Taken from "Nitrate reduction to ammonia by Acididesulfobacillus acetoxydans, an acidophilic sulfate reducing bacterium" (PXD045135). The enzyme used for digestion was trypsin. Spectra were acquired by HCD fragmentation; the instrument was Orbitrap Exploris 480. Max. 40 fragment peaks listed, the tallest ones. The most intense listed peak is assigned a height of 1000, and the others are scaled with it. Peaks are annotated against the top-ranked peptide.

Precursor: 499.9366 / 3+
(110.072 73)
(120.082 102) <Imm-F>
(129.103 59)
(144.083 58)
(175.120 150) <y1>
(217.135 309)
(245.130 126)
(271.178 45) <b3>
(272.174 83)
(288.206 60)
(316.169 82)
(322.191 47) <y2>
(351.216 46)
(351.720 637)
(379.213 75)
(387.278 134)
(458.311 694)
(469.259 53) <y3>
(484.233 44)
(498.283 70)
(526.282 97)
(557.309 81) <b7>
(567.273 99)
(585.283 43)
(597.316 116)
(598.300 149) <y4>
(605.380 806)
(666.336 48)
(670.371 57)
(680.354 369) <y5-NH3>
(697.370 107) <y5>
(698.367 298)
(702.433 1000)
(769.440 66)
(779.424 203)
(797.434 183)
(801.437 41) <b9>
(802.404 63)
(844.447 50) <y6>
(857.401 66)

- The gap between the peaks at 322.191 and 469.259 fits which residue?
  Taking the difference yields 147.068, in agreement with phenylalanine (F), residue mass 147.068.

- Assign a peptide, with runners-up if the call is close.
  AKAAAGSPFVEFFR
Probability correct: 0.99
Also possible: none
Likely co-fragmented peptide: LGAHFATVPFAVLR [z=3] - y2 288.206, b4 379.213, y3 387.278, y4 458.311, b5 526.282, b6 597.316, y5 605.380, b7 698.367, y6 702.433, b8 797.434